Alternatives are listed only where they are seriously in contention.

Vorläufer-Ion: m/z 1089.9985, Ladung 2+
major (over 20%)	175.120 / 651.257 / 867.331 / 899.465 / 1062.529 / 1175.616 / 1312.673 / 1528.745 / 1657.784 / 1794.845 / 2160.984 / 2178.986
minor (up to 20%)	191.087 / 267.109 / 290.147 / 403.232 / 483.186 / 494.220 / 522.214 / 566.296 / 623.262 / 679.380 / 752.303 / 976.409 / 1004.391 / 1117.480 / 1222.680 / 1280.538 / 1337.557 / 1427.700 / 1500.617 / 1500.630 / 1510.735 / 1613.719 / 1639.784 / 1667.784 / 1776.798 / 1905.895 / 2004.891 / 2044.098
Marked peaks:
175.120  y1
267.109  int. HE
290.147  y2
403.232  y3
483.186  int. HETD
494.220  a4
522.214  b4
566.296  y4
623.262  a5
651.257  b5
679.380  y5
752.303  b6
867.331  b7
899.465  y7
1004.391  b8
1062.529  y8
1117.480  b9
1175.616  y9
1280.538  b10
1312.673  y10
1337.557  b11
1427.700  y11
1500.617  b12
1510.735  y12-H2O
1528.745  y12
1613.719  b13
1639.784  y13-H2O
1657.784  y13
1794.845  y14
1905.895  y15-NH3
2004.891  b16
2178.986  prec
Peptide: C[Pyro-carbamidomethyl]LQHETDHLYGYLYIDR, probability 70%; alternatively other, probability 30%
Precursor neutral mass: 2177.982 Da

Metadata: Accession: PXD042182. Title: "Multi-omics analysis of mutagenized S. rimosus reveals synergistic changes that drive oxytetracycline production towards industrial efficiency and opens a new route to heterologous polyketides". The sample was sourced from Streptomyces rimosus subsp. rimosus. The sample: material: cells. Proteins were digested with trypsin. Spectra from Q Exactive HF. The software merged each recognised isotope cluster into one peak at charge 1.